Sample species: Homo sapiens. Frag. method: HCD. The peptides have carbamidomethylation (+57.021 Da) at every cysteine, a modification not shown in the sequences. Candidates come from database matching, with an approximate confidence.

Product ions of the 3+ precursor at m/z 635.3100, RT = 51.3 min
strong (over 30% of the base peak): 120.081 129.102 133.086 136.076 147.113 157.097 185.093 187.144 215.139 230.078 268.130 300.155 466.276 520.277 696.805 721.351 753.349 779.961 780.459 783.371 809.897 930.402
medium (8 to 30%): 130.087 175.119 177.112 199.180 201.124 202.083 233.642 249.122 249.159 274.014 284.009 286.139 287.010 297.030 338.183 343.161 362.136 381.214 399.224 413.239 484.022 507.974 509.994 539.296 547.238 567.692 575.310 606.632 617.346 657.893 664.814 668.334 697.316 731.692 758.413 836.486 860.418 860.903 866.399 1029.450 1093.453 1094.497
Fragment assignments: y1 at 147.113, y3 at 466.276, y3(2+) at 233.642, y5 at 668.334, y6 at 783.371, y7 at 930.402, y8 at 1093.453, y8(2+) at 547.238, y11(2+) at 696.805, y12(2+) at 753.349, y13(2+) at 809.897, y14(2+) at 860.418, b2 at 185.093, b3 at 286.139, b4 at 399.224, y1-18 at 129.102, y1-17 at 130.087, y7-64 at 866.399, y11-64(2+) at 664.814, y12-64(2+) at 721.351, b3-18 at 268.130, b4-18 at 381.214, a2 at 157.097, internal TL-28 at 187.144, internal TL at 215.139, internal LAD at 300.155, internal LLAD at 413.239, immonium Y at 136.076
Match: SPTLLADIYM(ox)DSDYRK, almost certain, 99%
Share of listed intensity explained: 55%; Backbone bonds with an ion: 10 of 15; Protein match: Phosphatidylcholine transfer protein (PCTP, Q9UKL6); Position in protein: 64-79; Observed mass: 1902.908 Da